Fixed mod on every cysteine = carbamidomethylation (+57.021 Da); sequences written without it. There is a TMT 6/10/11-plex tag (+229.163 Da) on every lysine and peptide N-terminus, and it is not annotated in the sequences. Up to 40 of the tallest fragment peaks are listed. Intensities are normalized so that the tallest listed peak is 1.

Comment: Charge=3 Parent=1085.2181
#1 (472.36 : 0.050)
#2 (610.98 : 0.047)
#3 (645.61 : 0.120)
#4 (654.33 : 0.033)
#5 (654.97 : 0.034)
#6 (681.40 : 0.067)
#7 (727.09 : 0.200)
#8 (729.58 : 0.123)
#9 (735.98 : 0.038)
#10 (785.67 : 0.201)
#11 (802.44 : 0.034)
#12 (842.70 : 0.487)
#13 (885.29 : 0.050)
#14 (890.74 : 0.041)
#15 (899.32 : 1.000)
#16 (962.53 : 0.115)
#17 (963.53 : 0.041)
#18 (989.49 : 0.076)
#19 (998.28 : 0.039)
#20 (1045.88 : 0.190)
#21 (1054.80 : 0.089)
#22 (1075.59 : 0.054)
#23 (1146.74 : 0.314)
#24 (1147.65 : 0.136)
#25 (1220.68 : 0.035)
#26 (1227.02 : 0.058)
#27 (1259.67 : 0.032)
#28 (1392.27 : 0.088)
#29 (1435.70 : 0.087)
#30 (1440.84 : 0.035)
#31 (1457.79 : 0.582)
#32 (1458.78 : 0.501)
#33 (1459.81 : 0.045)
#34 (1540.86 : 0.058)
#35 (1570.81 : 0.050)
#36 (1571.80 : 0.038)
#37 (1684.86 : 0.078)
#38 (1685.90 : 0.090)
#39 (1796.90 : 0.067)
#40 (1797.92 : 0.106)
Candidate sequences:
1. ADHQPLT(+27.99)EASYVNLPTIALCNTDSPLR	moderate
2. ADHQPLTEAS(+27.99)YVNLPTIALCNTDSPLR	very weak
Measured neutral mass: 3252.632 Da
Fragment assignments under the best match:
#1 (472.36 : 0.050) (y4)
#2 (610.98 : 0.047) (b9++)
#3 (645.61 : 0.120) (b10-H2O++)
#4 (654.33 : 0.033) (b10++)
#5 (654.97 : 0.034) (unknown)
#6 (681.40 : 0.067) (b4)
#7 (727.09 : 0.200) (b11-H2O++)
#8 (729.58 : 0.123) (y13++)
#9 (735.98 : 0.038) (b11++)
#10 (785.67 : 0.201) (b12++)
#11 (802.44 : 0.034) (y7)
#12 (842.70 : 0.487) (b13++)
#13 (885.29 : 0.050) (unknown)
#14 (890.74 : 0.041) (unknown)
#15 (899.32 : 1.000) (b14++)
#16 (962.53 : 0.115) (y8)
#17 (963.53 : 0.041) (y8 13C)
#18 (989.49 : 0.076) (unknown)
#19 (998.28 : 0.039) (b16++)
#20 (1045.88 : 0.190) (b17-H2O++)
#21 (1054.80 : 0.089) (b17++)
#22 (1075.59 : 0.054) (y9)
#23 (1146.74 : 0.314) (b19++ or y10)
#24 (1147.65 : 0.136) (unknown)
#25 (1220.68 : 0.035) (b9)
#26 (1227.02 : 0.058) (unknown)
#27 (1259.67 : 0.032) (y11)
#28 (1392.27 : 0.088) (unknown)
#29 (1435.70 : 0.087) (unknown)
#30 (1440.84 : 0.035) (y13-NH3)
#31 (1457.79 : 0.582) (y13)
#32 (1458.78 : 0.501) (y13 13C)
#33 (1459.81 : 0.045) (unknown)
#34 (1540.86 : 0.058) (unknown)
#35 (1570.81 : 0.050) (y14)
#36 (1571.80 : 0.038) (y14 13C)
#37 (1684.86 : 0.078) (y15)
#38 (1685.90 : 0.090) (y15 13C)
#39 (1796.90 : 0.067) (b14)
#40 (1797.92 : 0.106) (unknown)

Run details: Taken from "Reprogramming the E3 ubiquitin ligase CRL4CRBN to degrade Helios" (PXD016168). Sample organism: Homo sapiens. Conditions of this sample: run type: fraction series; strain: Jurkat; material: cells; health: T-cell acute lymphoblastic leukemia cell line; time: 4 hours; tmt channels: vehicle (DMSO) x3, ALV1 1 µM, ALV2 1 µM; fraction: 24. The sample was digested using trypsin. How were the spectra acquired? On Orbitrap Fusion Lumos, using CID. Low-resolution MS/MS; allow 0.5 m/z on fragment masses.